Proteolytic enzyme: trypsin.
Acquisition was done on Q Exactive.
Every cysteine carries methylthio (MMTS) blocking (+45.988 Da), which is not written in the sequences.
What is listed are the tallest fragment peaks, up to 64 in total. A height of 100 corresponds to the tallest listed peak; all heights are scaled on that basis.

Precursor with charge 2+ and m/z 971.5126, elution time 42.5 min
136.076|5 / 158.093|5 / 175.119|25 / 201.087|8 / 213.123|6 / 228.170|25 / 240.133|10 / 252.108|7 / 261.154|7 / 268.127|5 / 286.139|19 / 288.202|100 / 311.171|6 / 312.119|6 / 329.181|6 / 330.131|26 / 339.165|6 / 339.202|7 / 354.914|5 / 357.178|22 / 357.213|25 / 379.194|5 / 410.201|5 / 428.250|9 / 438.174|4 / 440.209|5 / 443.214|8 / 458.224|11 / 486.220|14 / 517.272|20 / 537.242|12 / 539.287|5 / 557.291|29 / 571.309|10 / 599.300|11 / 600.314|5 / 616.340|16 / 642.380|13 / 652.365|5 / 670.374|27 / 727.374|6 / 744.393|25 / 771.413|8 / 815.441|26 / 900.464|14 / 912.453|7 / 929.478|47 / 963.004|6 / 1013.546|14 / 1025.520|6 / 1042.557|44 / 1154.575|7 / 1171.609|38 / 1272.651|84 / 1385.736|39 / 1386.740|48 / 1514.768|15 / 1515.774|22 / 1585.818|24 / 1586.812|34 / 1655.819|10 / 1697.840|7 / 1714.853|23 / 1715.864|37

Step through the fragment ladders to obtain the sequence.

At charge 2+, a precursor m/z of 971.5126 gives a neutral mass of 1941.011 Da.

y fragments, read from the C-terminus, starting with one water and one proton (19.018):
y1 175.119: +156.101 = R
y2 288.202: +113.083 = L/I
y4 517.272: +229.070 = possibly D + N (order not shown)
y5 616.340: +99.068 = V
y6 744.393: +128.053 = Q
y7 815.441: +71.048 = A
y8 929.478: +114.037 = N
y9 1042.557: +113.079 = L/I
y10 1171.609: +129.052 = E
y11 1272.651: +101.042 = T
y12 1385.736: +113.085 = L/I
y13 1514.768: +129.032 = E
y14 1585.818: +71.050 = A
y15 1714.853: +129.035 = E
From the last y ion up to MH+: 227.16 = possibly K + V (order not shown)

The b series goes from the N-terminus, and its starting value is a proton (1.007):
b2 228.170: +227.163 = possibly K + V (order not shown)
b3 357.213: +129.043 = E
b4 428.250: +71.037 = A
b5 557.291: +129.041 = E
b6 670.374: +113.083 = L/I
b8 900.464: +230.090 = possibly E + T, or M + V (order not shown)
b9 1013.546: +113.082 = L/I

Combined: [227.163 Da]EAELTELNAQV[229.070 Da]LR. These steps give only the mass of each gap. Any L could be I.

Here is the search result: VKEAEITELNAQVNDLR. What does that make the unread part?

The gap of 227.163 is VK, calculated 227.163.
The gap of 229.070 is ND, calculated 229.070.
Total: 1941.017 Da calculated, 1941.011 Da from the precursor.

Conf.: 99%
Matched peaks: y1 = 175.119, y2 = 288.202, y4 = 517.272, y5 = 616.340, y6 = 744.393, y7 = 815.441, y8 = 929.478, y9 = 1042.557, y10 = 1171.609, y11 = 1272.651, y12 = 1385.736, y13 = 1514.768, y14 = 1585.818, y15 = 1714.853, b2 = 228.170, b3 = 357.213, b4 = 428.250, b5 = 557.291, b6 = 670.374, b8 = 900.464, b9 = 1013.546, y1-NH3 = 158.093, y6-NH3 = 727.374, y8-NH3 = 912.453, y10-NH3 = 1154.575, y15-NH3 = 1697.840, b3-H2O = 339.202, b5-H2O = 539.287, b6-H2O = 652.365, a6 = 642.380, prec-NH3^2 = 963.004, EA internal = 201.087, KEA-H2O internal = 311.171, EAE-H2O internal = 312.119, KEA internal = 329.181, EAE internal = 330.131, ELN-H2O internal = 339.165, ELN internal = 357.178, EAEI internal = 443.214, KEAE internal = 458.224, y12 iso1 = 1386.740, y13 iso1 = 1515.774, y14 iso1 = 1586.812, y15 iso1 = 1715.864